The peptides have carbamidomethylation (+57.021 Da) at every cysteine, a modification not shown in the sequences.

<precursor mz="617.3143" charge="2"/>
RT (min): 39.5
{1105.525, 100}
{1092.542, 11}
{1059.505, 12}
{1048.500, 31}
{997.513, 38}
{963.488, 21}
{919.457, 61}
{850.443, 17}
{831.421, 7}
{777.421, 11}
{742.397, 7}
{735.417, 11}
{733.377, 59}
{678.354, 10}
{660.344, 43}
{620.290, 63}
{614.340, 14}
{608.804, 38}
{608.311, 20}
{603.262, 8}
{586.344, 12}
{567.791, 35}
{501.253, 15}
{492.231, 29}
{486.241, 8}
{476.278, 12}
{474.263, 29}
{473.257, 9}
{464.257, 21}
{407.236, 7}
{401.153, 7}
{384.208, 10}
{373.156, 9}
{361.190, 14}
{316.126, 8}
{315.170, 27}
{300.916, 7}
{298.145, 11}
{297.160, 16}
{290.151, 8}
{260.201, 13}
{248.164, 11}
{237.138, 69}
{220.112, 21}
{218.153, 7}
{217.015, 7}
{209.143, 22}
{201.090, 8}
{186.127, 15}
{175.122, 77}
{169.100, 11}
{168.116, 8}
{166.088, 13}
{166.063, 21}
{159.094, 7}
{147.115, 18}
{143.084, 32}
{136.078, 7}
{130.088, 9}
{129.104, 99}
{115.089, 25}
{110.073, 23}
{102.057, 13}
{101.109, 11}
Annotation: y1 +R 175.12, y2 +D 290.15, y3 +A 361.19, y4 +M 492.23, y5 +Q 620.29, y6 +I 733.38, y7 +W 919.46, y8 +E 1048.50, y9 +G 1105.53, b2 +KG 186.13, b3 +E 315.17, b4 +W 501.25, b5 +I 614.34, b6 +Q 742.40, b9 +MAD 1059.51, y5-NH3 603.26, b2-H2O 168.12, b2-NH3 169.10, b3-H2O 297.16, b3-NH3 298.15, a1 101.11, a4 473.26, a5 586.34, precursor-H2O++ 608.31, precursor-NH3++ 608.80, int. GEW 373.16, int. GEWI 486.24, imm. E 102.06, imm. W 159.09
Peptide: KGEWIQMADR
Reliability: near certain
Mods: none
Formula: C53H84N16O16S
Precursor mass error: +13.7 ppm
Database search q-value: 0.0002
From protein: DEAD-box ATP-dependent RNA helicase CshB (cshB, A0A1D2K914)
Neutral mass: 1232.614 Da
Order not fixed by the main ion series: none

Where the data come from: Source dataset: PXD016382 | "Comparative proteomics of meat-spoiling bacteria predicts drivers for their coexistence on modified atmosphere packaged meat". Sample details: material: bacterial cells; medium: meat simulation medium; time: exponential growth phase. Digestion of the proteins employed trypsin. Acquisition details: instrument Q Exactive HF-X, fragmentation HCD.